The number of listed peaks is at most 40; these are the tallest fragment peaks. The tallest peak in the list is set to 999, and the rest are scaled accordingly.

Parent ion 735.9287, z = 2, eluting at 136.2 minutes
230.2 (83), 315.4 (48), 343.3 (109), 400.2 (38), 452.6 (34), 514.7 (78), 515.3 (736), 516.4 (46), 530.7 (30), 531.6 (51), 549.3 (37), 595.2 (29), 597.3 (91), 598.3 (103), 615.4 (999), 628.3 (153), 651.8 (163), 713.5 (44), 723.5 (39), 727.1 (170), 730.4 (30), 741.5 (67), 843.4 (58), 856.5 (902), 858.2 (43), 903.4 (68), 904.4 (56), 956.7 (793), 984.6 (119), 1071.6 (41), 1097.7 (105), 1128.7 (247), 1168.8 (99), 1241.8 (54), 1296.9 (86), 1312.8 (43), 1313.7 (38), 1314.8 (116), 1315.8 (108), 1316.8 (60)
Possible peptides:
- [+229.1629]-IGDLIDQLAQR	secure
PTMs: a TMT 6/10/11-plex tag on the N-terminus; Formula: C61[13C]4H112N17[15N]O20; Precursor mass error: +1.6 ppm; Intensity explained: 80%; Backbone bonds with an ion: 10 of 10; Termini: one end was not made by the enzyme
Ions assigned:
315.4: a1
343.3: b1
400.2: b2
515.3: b3
516.4: b3 13C
598.3: y5-NH3
615.4: y5
628.3: b4
723.5: b5-H2O
727.1: prec-H2O(2+)
730.4: y6
741.5: b5
843.4: y7
856.5: b6
956.7: y8
984.6: b7
1071.6: y9
1097.7: b8
1128.7: y10
1168.8: b9
1296.9: b10

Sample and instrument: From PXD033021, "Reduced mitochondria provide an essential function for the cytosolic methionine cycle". The sample analysed here came from Paratrimastix pyriformis. Experimental condition: material: cells; tmt channels: differential centrifugation subcellular fractions (LOPIT). Enzymatic digestion was performed using trypsin. Acquired on Orbitrap Fusion with CID. The fragment scans are low resolution (about ±0.5 m/z).